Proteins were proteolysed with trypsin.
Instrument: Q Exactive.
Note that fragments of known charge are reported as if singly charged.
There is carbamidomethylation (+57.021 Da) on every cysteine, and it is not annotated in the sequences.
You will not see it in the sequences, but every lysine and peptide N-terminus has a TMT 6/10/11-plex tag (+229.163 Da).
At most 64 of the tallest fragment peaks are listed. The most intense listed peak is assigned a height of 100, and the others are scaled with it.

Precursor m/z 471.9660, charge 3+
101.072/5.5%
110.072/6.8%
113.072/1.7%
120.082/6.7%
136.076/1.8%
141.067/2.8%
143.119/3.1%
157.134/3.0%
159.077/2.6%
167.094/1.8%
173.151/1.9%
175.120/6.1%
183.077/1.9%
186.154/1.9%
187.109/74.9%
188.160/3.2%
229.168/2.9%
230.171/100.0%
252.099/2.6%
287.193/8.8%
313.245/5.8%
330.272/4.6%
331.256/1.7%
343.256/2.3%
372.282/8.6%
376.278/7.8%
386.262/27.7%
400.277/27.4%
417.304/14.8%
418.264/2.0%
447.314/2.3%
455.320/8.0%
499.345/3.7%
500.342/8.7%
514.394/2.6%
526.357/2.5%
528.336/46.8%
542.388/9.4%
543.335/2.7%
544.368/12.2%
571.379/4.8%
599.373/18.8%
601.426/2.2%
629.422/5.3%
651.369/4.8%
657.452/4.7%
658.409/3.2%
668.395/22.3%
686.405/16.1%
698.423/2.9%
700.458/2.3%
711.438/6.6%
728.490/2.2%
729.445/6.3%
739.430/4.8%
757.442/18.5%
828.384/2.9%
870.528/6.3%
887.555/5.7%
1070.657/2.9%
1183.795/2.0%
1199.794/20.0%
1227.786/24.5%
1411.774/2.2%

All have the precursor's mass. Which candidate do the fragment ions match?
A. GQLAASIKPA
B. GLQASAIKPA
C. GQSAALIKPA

B; GLQASAIKPA.

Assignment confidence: 0.99
Interpreted peaks: 230.171 tag ion | 187.109 y2 | 528.336 b3 | 400.277 b2 | 1227.786 b8 | 668.395 b5-H2O | 1199.794 a8 | 599.373 b4 | 757.442 b6 | 686.405 b5 | 544.368 y3 | 542.388 internal AIK | 287.193 b1 | 500.342 a3 | 372.282 a2 | 455.320 internal KP | 870.528 b7 | 729.445 a6 | 101.072 imm Q | 629.422 internal SAIK | 571.379 a4 | 739.430 b6-H2O | 657.452 y4 | 658.409 a5 | 141.067 internal AS-H2O | 159.077 internal AS | 526.357 y3-H2O | 728.490 y5